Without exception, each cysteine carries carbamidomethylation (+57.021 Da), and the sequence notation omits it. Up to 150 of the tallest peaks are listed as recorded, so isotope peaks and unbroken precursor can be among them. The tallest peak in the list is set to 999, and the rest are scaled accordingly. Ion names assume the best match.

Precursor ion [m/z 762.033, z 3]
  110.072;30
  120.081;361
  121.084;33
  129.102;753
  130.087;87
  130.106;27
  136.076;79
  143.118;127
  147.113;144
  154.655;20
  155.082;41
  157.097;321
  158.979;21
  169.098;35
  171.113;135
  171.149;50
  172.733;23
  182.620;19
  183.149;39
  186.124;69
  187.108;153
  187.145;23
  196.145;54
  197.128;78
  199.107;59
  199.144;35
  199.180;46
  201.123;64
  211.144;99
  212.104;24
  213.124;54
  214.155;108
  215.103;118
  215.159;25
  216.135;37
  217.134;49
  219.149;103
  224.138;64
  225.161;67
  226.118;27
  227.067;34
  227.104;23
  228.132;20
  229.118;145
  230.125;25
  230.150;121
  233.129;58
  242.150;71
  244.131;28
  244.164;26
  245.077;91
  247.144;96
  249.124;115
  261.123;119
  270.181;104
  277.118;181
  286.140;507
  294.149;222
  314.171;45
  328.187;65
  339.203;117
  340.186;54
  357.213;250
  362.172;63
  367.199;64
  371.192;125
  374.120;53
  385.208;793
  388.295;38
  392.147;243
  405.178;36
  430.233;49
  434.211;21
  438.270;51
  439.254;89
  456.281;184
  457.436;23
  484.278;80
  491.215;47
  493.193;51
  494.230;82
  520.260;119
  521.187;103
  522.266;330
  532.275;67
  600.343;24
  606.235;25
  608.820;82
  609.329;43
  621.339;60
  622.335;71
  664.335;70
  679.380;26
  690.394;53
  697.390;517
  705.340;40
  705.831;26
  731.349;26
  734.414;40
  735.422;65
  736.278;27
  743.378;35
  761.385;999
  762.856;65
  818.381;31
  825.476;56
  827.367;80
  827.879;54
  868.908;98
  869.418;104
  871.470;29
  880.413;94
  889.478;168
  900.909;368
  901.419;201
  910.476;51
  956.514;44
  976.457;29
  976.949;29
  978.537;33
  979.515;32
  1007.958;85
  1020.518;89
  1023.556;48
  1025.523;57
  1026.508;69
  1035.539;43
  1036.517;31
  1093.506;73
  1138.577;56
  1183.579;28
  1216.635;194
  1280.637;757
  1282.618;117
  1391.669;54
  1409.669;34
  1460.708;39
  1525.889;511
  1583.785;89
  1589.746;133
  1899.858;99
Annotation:
y1 147.113
y2 294.149
y4 494.230
y6 664.335
y8 889.478
y9 1020.518
y10 1183.579
y11 1280.637
y12 1409.669
y12²⁺ 705.340
y14²⁺ 827.367
y15²⁺ 900.909
y16 1899.858
y17²⁺ 1007.958
b2 157.097
b3 270.181
b4 385.208
b5 484.278
y1-NH3 130.087
y2-CH4SO 230.150
y2-NH3 277.118
y3-H2O 405.178
y7-CH4SO 697.390
y7-H2O 743.378
y8-H2O 871.470
y11-CH4SO 1216.635
y12-H2O 1391.669
y13-CH4SO 1460.708
y14-CH4SO 1589.746
y14-H2O²⁺ 818.381
y15-CH4SO²⁺ 868.908
b4-H2O 367.199
a2 129.102
a4 357.213
a5 456.281
int. GLA 242.150
int. GLD 286.140
int. LAE 314.171
int. LDV 328.187
int. PGLA 339.203
int. DVF 362.172
int. GLAE 371.192
int. EDE 374.120
int. FED 392.147
int. DVFE 491.215
int. PYMK 520.260
int. FEDE 521.187
immonium F 120.081
immonium Y 136.076
immonium F iso1 121.084
a2 iso1 130.106
y15²⁺ iso1 901.419
Rank 1: VGLDVFEDEPYMKPGLAEM[Oxidation]K
Estimated probability: 0.99
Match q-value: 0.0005
From protein: glycerate dehydrogenase (BRADI_3g00330v3, A0A0Q3J335)
Position in protein: 294-313
Organism: Brachypodium distachyon
Residues whose order the peaks leave open: V1-G2, E7-D8, K13-P14, G15-L16, A17-E18

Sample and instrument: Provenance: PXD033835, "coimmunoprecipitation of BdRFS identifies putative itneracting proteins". The material is from Brachypodium distachyon. Conditions of this sample: material: leaf; health: healthy; extract: co-immunoprecipitation eluate, in-gel trypsin digest. The proteins had been digested by trypsin. The instrument was Q Exactive HF. Processing: isotope clusters collapsed and converted to charge 1; other peaks left as measured.